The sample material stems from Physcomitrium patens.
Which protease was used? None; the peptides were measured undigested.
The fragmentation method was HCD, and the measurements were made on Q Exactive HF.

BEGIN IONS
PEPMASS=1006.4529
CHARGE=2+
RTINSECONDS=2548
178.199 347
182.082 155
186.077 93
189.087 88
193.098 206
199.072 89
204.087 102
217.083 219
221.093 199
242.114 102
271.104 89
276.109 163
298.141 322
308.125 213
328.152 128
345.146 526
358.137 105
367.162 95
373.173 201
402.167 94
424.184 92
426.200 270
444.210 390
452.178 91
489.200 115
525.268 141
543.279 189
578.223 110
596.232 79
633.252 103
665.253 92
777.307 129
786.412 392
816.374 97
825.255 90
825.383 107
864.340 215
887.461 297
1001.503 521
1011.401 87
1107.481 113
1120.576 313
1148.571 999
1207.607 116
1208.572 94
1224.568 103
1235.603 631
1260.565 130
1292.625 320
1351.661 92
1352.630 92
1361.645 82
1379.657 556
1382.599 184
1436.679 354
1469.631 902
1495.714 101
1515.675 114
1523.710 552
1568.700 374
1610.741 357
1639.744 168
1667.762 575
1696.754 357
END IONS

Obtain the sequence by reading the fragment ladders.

The precursor ion at m/z 1006.4529 carries charge 2+, so its neutral mass is 2010.891 Da.

In the y series, reading runs from the C-terminus and begins at water plus a proton (19.018):
y1 182.082: +163.064 = Y
y2 345.146: +163.064 = Y
y3 402.167: +57.021 = G
y4 489.200: +87.033 = S
y6 633.252: +144.052 = a gap that fits G + S (order open)
y8 777.307: +144.055 = a gap that fits G + S (order open)
y9 864.340: +87.033 = S
y10 1011.401: +147.061 = F
y? 1382.599: +371.198 = a gap, left open
y? 1469.631: +87.032 = S
y? 1568.700: +99.069 = V
y? 1639.744: +71.044 = A
y? 1696.754: +57.010 = G
From: last y ion; to: whole peptide (MH+); difference: 315.14 = a gap, left open

Here is the b series, read from the N-terminus and starting from a proton (1.007):
b2 217.083: +216.076 = a gap that fits C + L/I, or D + T, or E + S (order open)
b? 373.173: +156.090 = a gap that fits R, or G + V (order open)
b? 444.210: +71.037 = A
b? 543.279: +99.069 = V
b? 786.412: +243.133 = a gap that fits D + K, or R + S (order open)
b? 887.461: +101.049 = T
b? 1001.503: +114.042 = N
b? 1148.571: +147.068 = F
b? 1235.603: +87.032 = S
b? 1292.625: +57.022 = G
b? 1379.657: +87.032 = S
b? 1436.679: +57.022 = G
b? 1523.710: +87.031 = S
b? 1610.741: +87.031 = S
b? 1667.762: +57.021 = G
Subtracting water and the last b ion from MH+: 326.13 = a mass that would fit Y + Y

b 217.083 plus y 1696.754 differs from the neutral mass plus two protons by 99.07 = V
b 786.412 plus y 1382.599 differs from the neutral mass plus two protons by 156.11 = R

That gives <gap 216.076>VGAVSRTNFSGSGSSGYY; these steps do not settle the rest.

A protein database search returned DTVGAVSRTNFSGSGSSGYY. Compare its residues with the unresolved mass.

- DT: calculated 216.075, observed 216.076
The peptide's calculated mass is 2010.892 Da.

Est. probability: 99%
Assignments: {"y(1)": 182.082, "y(2)": 345.146, "y(3)": 402.167, "y(4)": 489.200, "y(6)": 633.252, "y(8)": 777.307, "y(9)": 864.340, "y(10)": 1011.401, "y(13)": 1382.599, "y(14)": 1469.631, "y(15)": 1568.700, "y(16)": 1639.744, "y(17)": 1696.754, "b(2)": 217.083, "b(4)": 373.173, "b(5)": 444.210, "b(6)": 543.279, "b(8)": 786.412, "b(9)": 887.461, "b(10)": 1001.503, "b(11)": 1148.571, "b(12)": 1235.603, "b(13)": 1292.625, "b(14)": 1379.657, "b(15)": 1436.679, "b(16)": 1523.710, "b(17)": 1610.741, "b(18)": 1667.762, "b(2)-H2O": 199.072, "b(3)-H2O": 298.141, "b(5)-H2O": 426.200, "b(6)-H2O": 525.268, "b(14)-H2O": 1361.645, "b(18)-H2O²⁺": 825.383, "a(2)": 189.087, "a(11)": 1120.576, "a(12)": 1207.607, "a(14)": 1351.661, "a(16)": 1495.714, "int. GY-CO": 193.098, "int. GY": 221.093, "int. SGY": 308.125}